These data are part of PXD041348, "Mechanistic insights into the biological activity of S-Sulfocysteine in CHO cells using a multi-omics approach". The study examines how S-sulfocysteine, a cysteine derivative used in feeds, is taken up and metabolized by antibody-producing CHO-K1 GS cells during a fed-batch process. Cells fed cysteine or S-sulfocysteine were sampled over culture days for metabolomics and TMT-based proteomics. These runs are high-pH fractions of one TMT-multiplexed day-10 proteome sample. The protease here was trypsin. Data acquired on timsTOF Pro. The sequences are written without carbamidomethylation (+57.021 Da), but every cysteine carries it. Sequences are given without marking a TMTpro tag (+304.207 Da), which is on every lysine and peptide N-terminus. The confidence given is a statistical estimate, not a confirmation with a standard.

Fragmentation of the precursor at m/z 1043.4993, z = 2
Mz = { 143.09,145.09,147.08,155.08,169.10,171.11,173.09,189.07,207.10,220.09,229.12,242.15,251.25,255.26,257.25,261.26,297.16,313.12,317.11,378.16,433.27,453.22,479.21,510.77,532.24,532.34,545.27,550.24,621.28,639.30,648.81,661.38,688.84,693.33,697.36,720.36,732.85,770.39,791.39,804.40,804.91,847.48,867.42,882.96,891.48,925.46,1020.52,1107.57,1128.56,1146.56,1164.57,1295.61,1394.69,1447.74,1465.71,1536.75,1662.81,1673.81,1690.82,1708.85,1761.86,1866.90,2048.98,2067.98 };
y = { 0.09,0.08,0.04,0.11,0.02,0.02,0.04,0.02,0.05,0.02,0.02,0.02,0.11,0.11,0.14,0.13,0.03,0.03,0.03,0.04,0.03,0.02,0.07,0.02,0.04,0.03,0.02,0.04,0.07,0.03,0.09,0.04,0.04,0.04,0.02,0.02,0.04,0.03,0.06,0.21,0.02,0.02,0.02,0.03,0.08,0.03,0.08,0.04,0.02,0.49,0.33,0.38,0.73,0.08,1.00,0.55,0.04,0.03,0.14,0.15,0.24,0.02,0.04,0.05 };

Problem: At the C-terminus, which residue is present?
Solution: Asparagine, symbol N.

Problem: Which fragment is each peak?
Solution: [(220.09, "y2"), (378.16, "y4"), (479.21, "y5"), (550.24, "y6"), (621.28, "y7"), (791.39, "y9"), (433.27, "b1"), (532.34, "b2"), (661.38, "b3"), (891.48, "b5"), (1020.52, "b6"), (1107.57, "b7"), (1164.57, "b8"), (1295.61, "b9"), (1394.69, "b10"), (1465.71, "b11"), (1536.75, "b12"), (1708.85, "b14"), (1866.90, "b16"), (532.24, "y6-H2O"), (1146.56, "b8-H2O"), (1690.82, "b14-H2O"), (1761.86, "b15-H2O"), (171.11, "VA internal"), (189.07, "GM internal")]

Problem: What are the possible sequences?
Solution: {"QVETEESGMVAAATASSN": "99%"}

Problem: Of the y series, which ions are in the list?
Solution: y2, y4, y5, y6, y7 and y9.